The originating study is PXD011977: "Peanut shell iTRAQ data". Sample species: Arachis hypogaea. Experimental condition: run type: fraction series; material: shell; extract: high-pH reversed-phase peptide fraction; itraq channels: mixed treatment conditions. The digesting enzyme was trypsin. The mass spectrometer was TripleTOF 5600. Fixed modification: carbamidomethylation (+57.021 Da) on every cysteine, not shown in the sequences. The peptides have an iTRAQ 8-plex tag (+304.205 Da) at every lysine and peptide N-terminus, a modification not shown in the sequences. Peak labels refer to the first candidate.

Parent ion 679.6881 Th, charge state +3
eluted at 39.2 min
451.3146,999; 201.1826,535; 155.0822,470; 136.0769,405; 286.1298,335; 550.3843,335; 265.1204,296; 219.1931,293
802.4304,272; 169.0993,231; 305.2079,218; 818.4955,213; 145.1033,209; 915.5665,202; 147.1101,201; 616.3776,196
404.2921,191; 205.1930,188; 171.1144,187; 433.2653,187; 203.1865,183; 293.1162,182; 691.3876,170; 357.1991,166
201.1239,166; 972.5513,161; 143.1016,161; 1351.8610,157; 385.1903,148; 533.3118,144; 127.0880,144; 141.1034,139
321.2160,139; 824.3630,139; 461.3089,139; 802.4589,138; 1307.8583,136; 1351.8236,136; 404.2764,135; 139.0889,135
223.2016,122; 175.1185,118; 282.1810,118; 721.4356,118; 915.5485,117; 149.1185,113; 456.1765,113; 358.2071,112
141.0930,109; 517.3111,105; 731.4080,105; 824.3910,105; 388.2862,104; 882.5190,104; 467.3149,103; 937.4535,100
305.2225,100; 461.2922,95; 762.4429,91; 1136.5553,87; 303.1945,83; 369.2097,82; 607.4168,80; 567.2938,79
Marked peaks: 175.1185 = y1; 517.3111 = y5; 616.3776 = y6; 731.4080 = y7; 802.4304 = y8; 972.5513 = y10; 433.2653 = b1; 824.3910 = b5; 937.4535 = b6; 1136.5553 = b8; 358.2071 = y3-NH3; 357.1991 = y7-H2O 2+
Top candidate: QCSSGLQAVADVAASIR
P(correct): 90%
Modified residues: only the fixed ones
Chemical formula: C77[13C]7H145N26[15N]O29S
Precursor mass error: -9.9 ppm
Bond coverage: 10 of 16
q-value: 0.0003
Order not shown by the fragments: C2-G5, A13-I16